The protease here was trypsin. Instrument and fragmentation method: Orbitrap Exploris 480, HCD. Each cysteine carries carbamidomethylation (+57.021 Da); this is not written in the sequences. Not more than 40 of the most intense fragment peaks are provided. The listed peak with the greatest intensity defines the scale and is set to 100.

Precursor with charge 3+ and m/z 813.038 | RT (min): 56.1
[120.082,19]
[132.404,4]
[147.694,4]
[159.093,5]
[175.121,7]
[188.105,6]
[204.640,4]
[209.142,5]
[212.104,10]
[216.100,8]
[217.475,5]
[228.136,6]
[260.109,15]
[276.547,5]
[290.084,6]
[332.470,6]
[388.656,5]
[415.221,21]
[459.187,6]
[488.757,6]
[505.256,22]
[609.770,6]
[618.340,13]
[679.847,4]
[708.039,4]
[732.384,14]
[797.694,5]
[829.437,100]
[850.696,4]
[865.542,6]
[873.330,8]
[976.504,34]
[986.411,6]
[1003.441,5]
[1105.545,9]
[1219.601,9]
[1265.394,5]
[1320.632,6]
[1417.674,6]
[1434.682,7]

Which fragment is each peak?
y(1)	175.121
y(4)	505.256
y(5)	618.340
y(6)	732.384
y(7)	829.437
y(7) 2+	415.221
y(8)	976.504
y(8) 2+	488.757
y(9)	1105.545
y(10)	1219.601
y(11)	1320.632
y(12)	1434.682
b(2)	260.109
b(8)	1003.441
y(12)-NH3	1417.674
b(7)-NH3	873.330
b(8)-NH3	986.411
internal NT-CO	188.105
internal PN	212.104
internal NT	216.100
internal NI	228.136
internal CE	290.084
internal NTNE	459.187
Imm-F	120.082
Imm-W	159.093

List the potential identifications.
VCESWNNINTNEFPNIGSWR - firm

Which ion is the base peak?
m/z 829.437 = y(7); the last 7 residues (PNIGSWR), charge 1+.

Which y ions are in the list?
y1, y4, y5, y6, y7, y8, y9, y10, y11 and y12.

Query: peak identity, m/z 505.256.
What appears at m/z 505.256 is y(4), namely the last 4 residues (GSWR), charge 1+.